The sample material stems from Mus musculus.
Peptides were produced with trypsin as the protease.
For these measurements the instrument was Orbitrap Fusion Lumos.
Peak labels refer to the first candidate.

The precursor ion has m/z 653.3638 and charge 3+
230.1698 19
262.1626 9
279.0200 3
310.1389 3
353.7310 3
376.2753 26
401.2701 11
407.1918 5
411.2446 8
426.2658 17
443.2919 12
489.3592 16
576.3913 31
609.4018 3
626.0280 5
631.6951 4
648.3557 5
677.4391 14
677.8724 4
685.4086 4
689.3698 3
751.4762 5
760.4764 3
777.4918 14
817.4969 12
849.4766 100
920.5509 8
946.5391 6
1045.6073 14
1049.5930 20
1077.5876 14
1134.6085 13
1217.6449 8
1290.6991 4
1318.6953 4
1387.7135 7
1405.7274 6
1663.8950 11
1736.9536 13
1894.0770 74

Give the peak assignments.
mz,ion
849.4766,b6
576.3913,y3
376.2753,y1
1049.5930,a8
230.1698,whole tag
426.2658,b2-NH3
489.3592,y2
677.4391,y4
1045.6073,y8-CH4SO
1077.5876,b8
1134.6085,b9
817.4969,y6-CH4SO
443.2919,b2
262.1626,b3-NH3++
1217.6449,b10-CH4SO
946.5391,y7-CH4SO
1405.7274,b12-CH4SO
407.1918,int(PPPD)
1318.6953,b11-CH4SO
760.4764,y5-CH4SO
310.1389,int(PPD)

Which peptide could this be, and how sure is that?
#1 [+229.1629]-GRPPPDVEGM[+15.9949]TSLK[+229.1629] | 99%

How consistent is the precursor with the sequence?
The m/z should be 653.3642 in theory, so the error is -0.6 ppm.